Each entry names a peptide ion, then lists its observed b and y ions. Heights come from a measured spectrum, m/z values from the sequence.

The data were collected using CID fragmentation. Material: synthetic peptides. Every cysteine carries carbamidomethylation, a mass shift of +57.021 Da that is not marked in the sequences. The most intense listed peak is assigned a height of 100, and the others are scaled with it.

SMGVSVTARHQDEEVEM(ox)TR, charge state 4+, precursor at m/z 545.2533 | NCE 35
175.119 5 y1
212.105 3 y3 2+
219.080 49 b2
276.101 13 b3
276.167 13 y2
326.160 9 y5 2+
375.170 9 b4
385.529 6 b11 3+
390.681 5 y6 2+
423.202 16 y3
423.872 8 b12 3+
430.519 6 y10 3+
445.232 9 b9 2+
455.203 6 y7 2+
462.202 6 b5
466.886 7 b13 3+
482.553 7 y11 3+
506.232 10 y12 3+
509.900 31 b14 3+
512.716 50 y8 2+
513.761 32 b10 2+
539.914 9 y13 3+
552.245 19 y4
561.270 4 b6
572.937 10 y14 3+
585.937 9 b16 3+
601.948 100 y15 3+
634.949 49 b17 3+
634.971 49 y16 3+
635.304 49 b12 2+
645.275 3 y10 2+
651.313 14 y5
662.318 8 b7
697.658 40 y18 3+
699.825 18 b13 2+
723.326 9 y11 2+
733.355 4 b8
758.844 6 y12 2+
764.346 47 b14 2+
780.356 6 y6
809.368 10 y13 2+
813.881 16 b15 2+
858.902 3 y14 2+
878.402 3 b16 2+
889.456 2 b9
902.418 4 y15 2+
909.398 5 y7
951.920 1 b17 2+
951.952 1 y16 2+
1024.425 2 y8
1152.484 1 y9
1154.573 1 b11

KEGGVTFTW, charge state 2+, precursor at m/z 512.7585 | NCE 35
205.097 46 y1
236.132 1 b5 2+
258.145 1 b2
306.145 45 y2
315.166 2 b3
360.190 1 b7 2+
372.188 2 b4
410.714 8 b8 2+
453.213 12 y3
471.256 41 b5
554.261 23 y4
572.304 18 b6
653.329 1 y5
710.351 1 y6
719.372 48 b7
767.372 4 y7
820.420 100 b8
896.415 1 y8

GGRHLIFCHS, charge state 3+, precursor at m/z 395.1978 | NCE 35
115.050 1 b2
136.079 1 b3 2+
202.073 1 y3 2+
204.609 6 b4 2+
243.109 10 y2
261.151 45 b5 2+
271.151 4 b3
275.608 5 y4 2+
317.693 100 b6 2+
332.150 9 y5 2+
391.227 1 b7 2+
403.139 5 y3
408.210 32 b4
457.221 5 y7 2+
471.242 8 b8 2+
521.294 31 b5
535.272 1 y8 2+
539.772 14 b9 2+
550.208 80 y4
563.782 1 y9 2+
634.378 3 b6
663.292 21 y5
776.376 2 y6
781.447 1 b7
941.477 1 b8

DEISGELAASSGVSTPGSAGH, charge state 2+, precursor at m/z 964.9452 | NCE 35
284.135 2 y3
358.161 2 b3
371.167 3 y4
428.189 6 y5
435.209 1 y10 2+
445.193 2 b4
502.214 2 b5
522.241 2 y12 2+
525.242 100 y6
593.278 1 y14 2+
626.289 51 y7
631.257 6 b6
713.321 80 y8
714.342 31 y16 2+
742.852 4 y17 2+
744.341 14 b7
786.368 6 y18 2+
812.390 23 y9
815.378 27 b8
842.910 9 y19 2+
869.411 59 y10
886.415 56 b9
907.432 15 y20 2+
956.443 41 y11
973.447 8 b10
1043.475 61 y12
1060.479 7 b11
1114.512 37 y13
1117.501 7 b12
1185.549 18 y14
1216.569 74 b13
1298.634 9 y15
1303.601 36 b14
1404.649 18 b15
1427.676 2 y16
1484.698 3 y17
1558.723 1 b17
1571.730 2 y18
1645.755 1 b18
1684.814 1 y19
1716.792 2 b19
1773.814 5 b20

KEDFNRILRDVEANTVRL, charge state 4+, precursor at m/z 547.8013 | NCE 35
187.090 1 b3 2+
194.139 1 y3 2+
244.663 1 y4 2+
258.145 1 b2
260.624 1 b4 2+
264.133 1 b6 3+
288.203 3 y2
301.685 1 y5 2+
337.203 1 y6 2+
339.522 1 b8 3+
373.172 9 b3
387.271 15 y3
395.696 1 b6 2+
401.725 1 y7 2+
429.898 10 b10 3+
451.259 3 y8 2+
452.238 2 b7 2+
462.921 1 b11 3+
466.940 1 y12 3+
488.319 15 y4
508.772 2 y9 2+
508.780 2 b8 2+
518.974 4 y13 3+
520.240 62 b4
529.614 10 b13 3+
556.988 2 y14 3+
586.823 5 y10 2+
586.830 5 b9 2+
601.311 8 b15 3+
602.362 12 y5
606.011 100 y15 3+
644.344 90 b10 2+
644.353 90 y16 3+
673.399 14 y6
686.368 9 b17 3+
699.907 17 y12 2+
758.399 4 b12 2+
790.384 1 b6
793.918 4 b13 2+
802.442 3 y7
850.939 2 b14 2+
901.463 11 b15 2+
901.510 11 y8
903.468 2 b7
908.513 3 y15 2+
950.997 1 b16 2+
1016.537 1 y9
1016.552 1 b8
1029.048 1 b17 2+
1030.548 1 y17 2+
1172.638 1 y10
1172.653 1 b9
1285.722 1 y11
1398.806 1 y12

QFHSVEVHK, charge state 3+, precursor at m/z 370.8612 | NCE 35
142.589 1 y2 2+
147.113 19 y1
192.124 23 y3 2+
207.100 3 b3 2+
250.616 3 b4 2+
256.645 6 y4 2+
276.134 4 b2
284.172 11 y2
300.150 18 b5 2+
306.179 7 y5 2+
349.695 46 y6 2+
364.672 3 b6 2+
383.240 31 y3
413.193 6 b3
414.206 4 b7 2+
418.225 17 y7 2+
482.735 100 b8 2+
491.759 20 y8 2+
500.225 3 b4
512.283 48 y4
599.294 2 b5
611.351 4 y5
698.383 2 y6
728.336 1 b6
827.405 2 b7

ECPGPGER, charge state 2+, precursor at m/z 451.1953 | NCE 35
175.119 5 y1
258.132 1 y5 2+
290.081 21 b2
304.162 2 y2
306.659 100 y6 2+
361.183 2 y3
386.674 5 y7 2+
387.133 5 b3
458.236 21 y4
515.257 7 y5
541.208 1 b5
598.229 2 b6
612.310 66 y6
727.272 2 b7
772.341 1 y7